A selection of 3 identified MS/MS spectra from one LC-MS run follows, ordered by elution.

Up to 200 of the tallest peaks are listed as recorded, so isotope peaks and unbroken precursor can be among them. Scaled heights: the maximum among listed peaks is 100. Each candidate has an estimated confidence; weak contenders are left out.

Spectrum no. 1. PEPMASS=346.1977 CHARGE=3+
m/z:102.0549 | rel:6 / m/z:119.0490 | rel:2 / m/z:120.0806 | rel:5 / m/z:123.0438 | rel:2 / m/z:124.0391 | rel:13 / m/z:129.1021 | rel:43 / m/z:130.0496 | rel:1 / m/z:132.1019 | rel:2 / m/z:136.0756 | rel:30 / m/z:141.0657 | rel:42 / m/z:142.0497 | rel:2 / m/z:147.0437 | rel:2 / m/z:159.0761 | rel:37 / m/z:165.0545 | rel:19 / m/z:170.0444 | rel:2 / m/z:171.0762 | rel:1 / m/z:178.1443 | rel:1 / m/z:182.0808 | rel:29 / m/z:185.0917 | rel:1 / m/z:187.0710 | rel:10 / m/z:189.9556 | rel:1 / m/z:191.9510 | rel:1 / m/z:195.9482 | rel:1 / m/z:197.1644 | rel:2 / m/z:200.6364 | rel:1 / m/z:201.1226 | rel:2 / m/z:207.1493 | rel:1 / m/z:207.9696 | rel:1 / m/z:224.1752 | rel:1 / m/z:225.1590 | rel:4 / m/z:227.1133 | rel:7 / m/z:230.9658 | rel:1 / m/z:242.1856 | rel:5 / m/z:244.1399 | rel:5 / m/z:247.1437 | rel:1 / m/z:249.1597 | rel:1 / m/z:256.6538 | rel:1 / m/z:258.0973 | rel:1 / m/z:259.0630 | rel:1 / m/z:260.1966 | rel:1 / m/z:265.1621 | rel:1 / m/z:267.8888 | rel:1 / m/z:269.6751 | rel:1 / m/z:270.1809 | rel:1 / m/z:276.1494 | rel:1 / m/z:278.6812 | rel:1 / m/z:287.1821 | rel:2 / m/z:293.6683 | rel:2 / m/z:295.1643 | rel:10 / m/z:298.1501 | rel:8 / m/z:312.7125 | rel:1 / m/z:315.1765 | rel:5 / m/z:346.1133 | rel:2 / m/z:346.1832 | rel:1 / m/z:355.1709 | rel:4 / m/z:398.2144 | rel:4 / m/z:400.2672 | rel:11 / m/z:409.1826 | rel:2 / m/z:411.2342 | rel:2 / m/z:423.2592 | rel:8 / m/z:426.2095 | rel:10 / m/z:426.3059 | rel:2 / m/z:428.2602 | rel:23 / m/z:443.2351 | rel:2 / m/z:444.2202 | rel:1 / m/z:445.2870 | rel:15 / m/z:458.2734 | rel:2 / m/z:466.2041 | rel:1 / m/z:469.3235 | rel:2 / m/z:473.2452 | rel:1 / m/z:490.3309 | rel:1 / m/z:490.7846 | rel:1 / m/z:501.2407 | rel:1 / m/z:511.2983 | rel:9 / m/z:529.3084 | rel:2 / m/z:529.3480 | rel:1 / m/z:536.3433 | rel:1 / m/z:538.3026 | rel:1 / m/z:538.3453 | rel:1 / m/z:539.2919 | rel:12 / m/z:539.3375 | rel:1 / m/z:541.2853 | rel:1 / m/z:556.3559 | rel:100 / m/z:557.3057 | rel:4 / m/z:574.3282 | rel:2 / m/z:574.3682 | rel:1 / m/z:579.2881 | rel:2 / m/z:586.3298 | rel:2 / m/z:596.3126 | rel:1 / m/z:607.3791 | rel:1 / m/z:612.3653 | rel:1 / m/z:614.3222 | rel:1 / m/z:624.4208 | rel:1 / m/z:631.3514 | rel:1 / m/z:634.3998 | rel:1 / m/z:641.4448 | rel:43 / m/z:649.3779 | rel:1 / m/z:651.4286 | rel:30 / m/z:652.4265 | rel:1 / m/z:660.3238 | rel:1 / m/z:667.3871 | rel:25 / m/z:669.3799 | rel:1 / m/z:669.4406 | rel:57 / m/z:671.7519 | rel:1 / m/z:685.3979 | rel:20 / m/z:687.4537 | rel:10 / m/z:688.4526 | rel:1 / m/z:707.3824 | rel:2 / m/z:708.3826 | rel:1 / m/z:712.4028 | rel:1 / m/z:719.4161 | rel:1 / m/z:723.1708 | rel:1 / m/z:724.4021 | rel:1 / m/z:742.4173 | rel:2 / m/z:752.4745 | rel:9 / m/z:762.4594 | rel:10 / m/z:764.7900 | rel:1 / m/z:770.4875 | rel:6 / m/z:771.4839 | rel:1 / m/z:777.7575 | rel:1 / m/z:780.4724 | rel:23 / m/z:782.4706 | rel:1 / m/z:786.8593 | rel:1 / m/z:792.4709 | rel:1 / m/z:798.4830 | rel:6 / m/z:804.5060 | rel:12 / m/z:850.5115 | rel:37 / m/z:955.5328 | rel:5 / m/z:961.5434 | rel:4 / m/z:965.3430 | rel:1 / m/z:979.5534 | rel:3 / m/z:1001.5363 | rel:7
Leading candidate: GESRAIKIY 0.98
PTMs: none
Molecular formula: C46H77N13O14
Backbone bonds with an ion: 7 of 8
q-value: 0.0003
Peaks accounted for: y_7 850.5115; a_2 159.0761; imm(Y) 136.0756; y_1 182.0808; internal SRAI 428.2602; y_2 295.1643; b_2 187.0710; y_3 423.2592; imm(E) 102.0549; internal SRA 315.1765; y_8-H2O 961.5434; y_8 979.5534; b_7 742.4173; internal AIKI 426.3059; a_6 586.3298; internal RAIK 469.3235; b_6 614.3222; b_5 501.2407; internal ESRA 444.2202; a_5 473.2452; b_6-H2O 596.3126; b_7-H2O 724.4021; y_4 536.3433; y_5 607.3791

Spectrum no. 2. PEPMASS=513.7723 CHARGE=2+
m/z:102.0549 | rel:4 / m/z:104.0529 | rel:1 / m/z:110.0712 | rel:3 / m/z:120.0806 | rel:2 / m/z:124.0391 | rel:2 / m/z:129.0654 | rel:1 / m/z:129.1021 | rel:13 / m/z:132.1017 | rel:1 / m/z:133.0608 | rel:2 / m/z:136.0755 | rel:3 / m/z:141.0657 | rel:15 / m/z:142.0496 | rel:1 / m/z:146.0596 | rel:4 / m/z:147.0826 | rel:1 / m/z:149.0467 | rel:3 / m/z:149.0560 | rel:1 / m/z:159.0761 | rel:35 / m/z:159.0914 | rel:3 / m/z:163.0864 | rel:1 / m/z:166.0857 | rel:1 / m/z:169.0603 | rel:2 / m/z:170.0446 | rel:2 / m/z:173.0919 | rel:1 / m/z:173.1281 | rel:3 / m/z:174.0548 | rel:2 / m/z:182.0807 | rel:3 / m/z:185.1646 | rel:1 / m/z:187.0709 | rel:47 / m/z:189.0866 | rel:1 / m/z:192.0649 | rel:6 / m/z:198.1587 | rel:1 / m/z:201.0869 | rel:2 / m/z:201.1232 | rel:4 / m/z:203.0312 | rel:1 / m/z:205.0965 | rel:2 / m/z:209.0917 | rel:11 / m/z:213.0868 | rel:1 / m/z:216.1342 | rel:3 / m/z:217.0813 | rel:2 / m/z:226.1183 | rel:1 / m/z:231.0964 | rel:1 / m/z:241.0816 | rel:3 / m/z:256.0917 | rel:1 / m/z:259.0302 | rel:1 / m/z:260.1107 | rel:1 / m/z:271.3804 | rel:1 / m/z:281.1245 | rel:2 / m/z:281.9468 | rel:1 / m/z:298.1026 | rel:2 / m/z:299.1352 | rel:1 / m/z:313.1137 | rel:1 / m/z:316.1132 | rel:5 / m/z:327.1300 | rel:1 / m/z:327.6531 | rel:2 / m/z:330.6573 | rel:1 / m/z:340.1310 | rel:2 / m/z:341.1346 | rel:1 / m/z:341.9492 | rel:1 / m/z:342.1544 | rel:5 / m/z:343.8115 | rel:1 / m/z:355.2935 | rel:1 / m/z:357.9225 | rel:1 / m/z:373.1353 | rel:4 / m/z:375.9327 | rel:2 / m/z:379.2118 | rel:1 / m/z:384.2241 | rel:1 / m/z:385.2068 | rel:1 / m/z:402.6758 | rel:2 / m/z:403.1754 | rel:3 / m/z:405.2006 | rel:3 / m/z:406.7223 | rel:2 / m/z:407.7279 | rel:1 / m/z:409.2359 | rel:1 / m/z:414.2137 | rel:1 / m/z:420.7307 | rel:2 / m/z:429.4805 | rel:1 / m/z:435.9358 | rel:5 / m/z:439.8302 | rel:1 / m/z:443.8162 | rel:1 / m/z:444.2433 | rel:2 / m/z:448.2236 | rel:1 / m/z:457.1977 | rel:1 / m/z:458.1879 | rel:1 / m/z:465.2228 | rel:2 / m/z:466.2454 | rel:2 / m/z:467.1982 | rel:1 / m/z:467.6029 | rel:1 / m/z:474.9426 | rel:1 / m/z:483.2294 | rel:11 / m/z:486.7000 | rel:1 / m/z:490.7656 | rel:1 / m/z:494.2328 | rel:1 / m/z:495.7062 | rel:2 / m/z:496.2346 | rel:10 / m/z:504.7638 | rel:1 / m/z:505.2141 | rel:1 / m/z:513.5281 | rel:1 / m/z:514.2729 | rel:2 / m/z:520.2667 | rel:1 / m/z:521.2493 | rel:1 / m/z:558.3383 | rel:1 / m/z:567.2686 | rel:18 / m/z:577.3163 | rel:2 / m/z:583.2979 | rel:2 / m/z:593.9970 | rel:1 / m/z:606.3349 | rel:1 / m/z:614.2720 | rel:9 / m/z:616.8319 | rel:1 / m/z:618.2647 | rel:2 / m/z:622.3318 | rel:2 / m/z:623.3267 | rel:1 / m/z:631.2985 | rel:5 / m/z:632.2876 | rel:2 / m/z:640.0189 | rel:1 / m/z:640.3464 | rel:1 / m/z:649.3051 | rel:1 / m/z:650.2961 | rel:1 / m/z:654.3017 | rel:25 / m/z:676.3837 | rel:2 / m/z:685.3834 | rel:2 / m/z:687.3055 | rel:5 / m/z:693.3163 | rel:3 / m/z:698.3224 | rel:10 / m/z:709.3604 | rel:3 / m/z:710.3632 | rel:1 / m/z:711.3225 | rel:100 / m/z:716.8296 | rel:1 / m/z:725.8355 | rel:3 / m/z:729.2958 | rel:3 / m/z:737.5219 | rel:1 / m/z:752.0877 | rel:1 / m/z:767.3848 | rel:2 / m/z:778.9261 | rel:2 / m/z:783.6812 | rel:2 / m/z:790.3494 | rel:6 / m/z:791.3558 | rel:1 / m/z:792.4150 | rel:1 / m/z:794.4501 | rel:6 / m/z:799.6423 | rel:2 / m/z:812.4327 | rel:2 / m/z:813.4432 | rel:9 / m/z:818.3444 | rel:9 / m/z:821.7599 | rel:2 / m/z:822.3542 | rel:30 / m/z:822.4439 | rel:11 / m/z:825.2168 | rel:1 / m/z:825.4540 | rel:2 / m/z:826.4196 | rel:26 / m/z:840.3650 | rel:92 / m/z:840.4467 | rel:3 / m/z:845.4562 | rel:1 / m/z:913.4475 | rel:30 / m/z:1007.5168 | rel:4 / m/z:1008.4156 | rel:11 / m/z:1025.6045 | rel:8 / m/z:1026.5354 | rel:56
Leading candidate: LSKDIQHW 0.90
PTMs: none
Molecular formula: C47H71N13O13
Backbone bonds with an ion: 6 of 7
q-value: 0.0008
Peaks accounted for: prec 1026.5354; y_7 913.4475; y_6 826.4196; b_7 822.4439; y_5 698.3224; a_7 794.4501; y_2 342.1544; b_2 201.1232; imm(H) 110.0712; imm(W) 159.0914; a_2 173.1281; y_6-NH3 2+ 405.2006; b_6 685.3834; y_4 583.2979; y_1 205.0965; b_4 444.2433; prec-H2O 2+ 504.7638; y_7-H2O 2+ 448.2236

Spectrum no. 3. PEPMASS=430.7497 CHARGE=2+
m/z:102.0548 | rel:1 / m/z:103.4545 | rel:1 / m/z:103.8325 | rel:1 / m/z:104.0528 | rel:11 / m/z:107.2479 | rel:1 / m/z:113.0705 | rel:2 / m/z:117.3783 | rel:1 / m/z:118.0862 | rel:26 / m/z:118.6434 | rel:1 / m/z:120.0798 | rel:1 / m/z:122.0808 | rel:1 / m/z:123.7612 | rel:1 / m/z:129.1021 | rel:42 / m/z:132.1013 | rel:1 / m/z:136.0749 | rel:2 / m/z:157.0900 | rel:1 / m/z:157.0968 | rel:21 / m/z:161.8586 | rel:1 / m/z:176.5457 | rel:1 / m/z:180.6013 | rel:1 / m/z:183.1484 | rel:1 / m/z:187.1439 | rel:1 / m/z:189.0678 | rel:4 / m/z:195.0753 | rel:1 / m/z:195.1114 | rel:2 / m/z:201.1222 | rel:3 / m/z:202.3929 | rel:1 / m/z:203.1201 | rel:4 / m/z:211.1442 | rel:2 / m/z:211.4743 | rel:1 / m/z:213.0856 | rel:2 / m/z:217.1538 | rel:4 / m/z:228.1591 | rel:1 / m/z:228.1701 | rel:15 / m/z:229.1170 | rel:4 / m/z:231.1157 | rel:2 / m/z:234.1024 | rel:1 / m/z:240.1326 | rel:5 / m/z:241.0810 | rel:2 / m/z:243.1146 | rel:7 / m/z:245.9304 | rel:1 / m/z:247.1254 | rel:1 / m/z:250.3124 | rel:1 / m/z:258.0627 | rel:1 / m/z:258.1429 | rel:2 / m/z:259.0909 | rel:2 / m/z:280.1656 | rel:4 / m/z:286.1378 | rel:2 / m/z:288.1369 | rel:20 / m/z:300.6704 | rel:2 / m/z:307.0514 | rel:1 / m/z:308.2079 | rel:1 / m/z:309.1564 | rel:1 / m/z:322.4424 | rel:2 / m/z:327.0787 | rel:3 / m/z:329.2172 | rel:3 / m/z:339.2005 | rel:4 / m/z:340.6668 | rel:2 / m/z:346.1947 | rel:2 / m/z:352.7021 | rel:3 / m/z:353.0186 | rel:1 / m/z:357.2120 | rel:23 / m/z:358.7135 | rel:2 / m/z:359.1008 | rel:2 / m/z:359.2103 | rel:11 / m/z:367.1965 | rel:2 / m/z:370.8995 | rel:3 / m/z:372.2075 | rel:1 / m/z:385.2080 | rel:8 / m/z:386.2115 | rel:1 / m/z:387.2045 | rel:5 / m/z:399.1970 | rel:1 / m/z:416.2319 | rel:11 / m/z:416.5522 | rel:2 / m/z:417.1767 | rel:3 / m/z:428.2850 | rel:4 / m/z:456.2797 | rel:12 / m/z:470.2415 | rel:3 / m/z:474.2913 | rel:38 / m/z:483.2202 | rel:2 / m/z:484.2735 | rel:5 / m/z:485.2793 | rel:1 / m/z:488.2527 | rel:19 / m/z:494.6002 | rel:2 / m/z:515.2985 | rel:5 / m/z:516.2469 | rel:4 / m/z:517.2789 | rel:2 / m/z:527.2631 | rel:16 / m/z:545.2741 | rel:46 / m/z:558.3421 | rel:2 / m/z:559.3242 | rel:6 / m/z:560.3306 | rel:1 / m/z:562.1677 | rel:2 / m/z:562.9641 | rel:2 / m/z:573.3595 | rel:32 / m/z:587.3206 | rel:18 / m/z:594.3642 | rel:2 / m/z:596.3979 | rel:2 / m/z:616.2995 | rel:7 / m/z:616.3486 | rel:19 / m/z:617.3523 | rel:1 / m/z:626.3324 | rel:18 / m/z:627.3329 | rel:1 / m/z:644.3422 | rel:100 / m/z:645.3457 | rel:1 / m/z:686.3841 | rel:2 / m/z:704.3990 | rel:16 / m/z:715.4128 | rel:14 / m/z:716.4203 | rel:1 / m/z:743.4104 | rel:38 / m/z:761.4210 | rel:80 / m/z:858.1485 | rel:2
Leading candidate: VGMVKEVV 0.99
PTMs: none
Molecular formula: C38H69N9O11S
Backbone bonds with an ion: 7 of 7
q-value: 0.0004
Peaks accounted for: b_6 644.3422; y_7 761.4210; a_2 129.1021; b_7 743.4104; y_4 474.2913; y_5 573.3595; y_1 118.0862; internal VKE 357.2120; b_2 157.0968; b_3 288.1369; internal MVKE 488.2527; a_6 616.3486; b_6-H2O 626.3324; y_6 704.3990; internal VK 228.1701; a_7 715.4128; y_4-H2O 456.2797; imm(M) 104.0528; a_4 359.2103; internal GMVK 416.2319; b_5 515.2985; b_4 387.2045; internal KE-H2O 240.1326; internal MV-CO 203.1201; internal VKE-H2O 339.2005; internal EV 229.1170; y_2 217.1538; internal GM 189.0678; internal EV-CO 201.1222; y_6 2+ 352.7021; internal KE 258.1429; y_6-H2O 686.3841; internal MV 231.1157; y_3 346.1947; b_7 2+ 372.2075; a_6 isotope 617.3523; imm(E) 102.0548; a_7 isotope 716.4203; b_6-H2O isotope 627.3329; b_6 isotope 645.3457

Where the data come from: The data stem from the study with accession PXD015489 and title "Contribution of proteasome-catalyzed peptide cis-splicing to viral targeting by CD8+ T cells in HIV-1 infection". Taxon: Homo sapiens. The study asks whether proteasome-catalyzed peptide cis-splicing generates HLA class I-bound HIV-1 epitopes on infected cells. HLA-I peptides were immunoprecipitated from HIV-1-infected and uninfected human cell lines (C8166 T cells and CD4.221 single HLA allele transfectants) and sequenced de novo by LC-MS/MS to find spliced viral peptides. Cells lysed, HLA-I complexes immunoprecipitated with W6/32, peptides acid-eluted, RP-HPLC fractionated (odd/even pools without beta2-microglobulin), label-free LC-MS/MS on Orbitrap Fusion Lumos with de novo sequencing. Recorded for this sample: strain: C8166; material: T cell line cells; treatment: HIV-1 IIIB infection; extract: HLA class I-bound peptides (W6/32 immunoprecipitation). These are peptides measured without any protease digest. Run on Orbitrap Fusion Lumos.